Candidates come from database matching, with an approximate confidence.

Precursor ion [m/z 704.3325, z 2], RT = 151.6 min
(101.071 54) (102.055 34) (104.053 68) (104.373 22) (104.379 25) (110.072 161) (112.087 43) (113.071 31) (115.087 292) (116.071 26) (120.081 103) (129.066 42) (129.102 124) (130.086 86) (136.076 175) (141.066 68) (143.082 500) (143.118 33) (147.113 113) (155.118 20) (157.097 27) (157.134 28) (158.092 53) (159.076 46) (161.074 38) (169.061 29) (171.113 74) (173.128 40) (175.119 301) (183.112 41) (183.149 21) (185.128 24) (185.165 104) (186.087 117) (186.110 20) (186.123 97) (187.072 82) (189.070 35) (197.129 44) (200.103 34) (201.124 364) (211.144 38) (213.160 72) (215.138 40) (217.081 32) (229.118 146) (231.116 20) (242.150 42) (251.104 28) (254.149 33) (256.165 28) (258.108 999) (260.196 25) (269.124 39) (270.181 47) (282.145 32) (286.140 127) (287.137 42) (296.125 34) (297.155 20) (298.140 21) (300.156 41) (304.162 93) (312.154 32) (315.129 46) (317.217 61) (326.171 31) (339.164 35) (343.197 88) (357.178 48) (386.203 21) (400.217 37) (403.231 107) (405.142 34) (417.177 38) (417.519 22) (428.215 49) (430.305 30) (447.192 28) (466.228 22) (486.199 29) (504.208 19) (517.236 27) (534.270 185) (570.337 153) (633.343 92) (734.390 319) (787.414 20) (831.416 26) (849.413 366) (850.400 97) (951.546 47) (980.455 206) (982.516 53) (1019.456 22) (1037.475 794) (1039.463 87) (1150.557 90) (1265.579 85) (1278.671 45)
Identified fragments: 175.119 y1; 304.162 y2; 403.231 y3; 534.270 y4; 633.343 y5; 734.390 y6; 849.413 y7; 980.455 y8; 1037.475 y9; 1150.557 y10; 1265.579 y11; 143.082 b2; 258.108 b3; 428.215 b5; 158.092 y1-NH3; 287.137 y2-NH3; 386.203 y3-NH3; 1019.456 y9-H2O; 115.087 a2; 400.217 a5; 143.118 internal LG-CO; 159.076 internal AD-CO; 161.074 internal GM-CO; 171.113 internal LG; 173.128 internal TV-CO; 183.112 internal TV-H2O; 187.072 internal AD; 189.070 internal GM; 201.124 internal TV; 217.081 internal DT; 229.118 internal DL; 231.116 internal VM; 286.140 internal DLG; 300.156 internal ADL; 357.178 internal ADLG; 405.142 internal GMDT; 417.177 internal DLGM; 447.192 internal MDTV; 102.055 imm E; 104.053 imm M; 112.087 imm R-NH3
Match: AADLGMDTVMVER
Est. probability: 0.99
Alternatives: n/a
Elemental formula: C57H98N16O21S2
Calculated monoisotopic mass: 1406.6534 Da
Source protein: Dihydrolipoyl dehydrogenase (lpdA_1, A0ABR4REC4)
Measured neutral mass: 1406.650 Da

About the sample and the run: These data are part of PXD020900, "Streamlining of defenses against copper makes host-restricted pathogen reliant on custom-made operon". The analysed material came from Bordetella bronchiseptica. Recorded for this sample: material: cells; medium: Stainer-Scholte medium. The peptides result from digestion with trypsin. The data come from Q Exactive.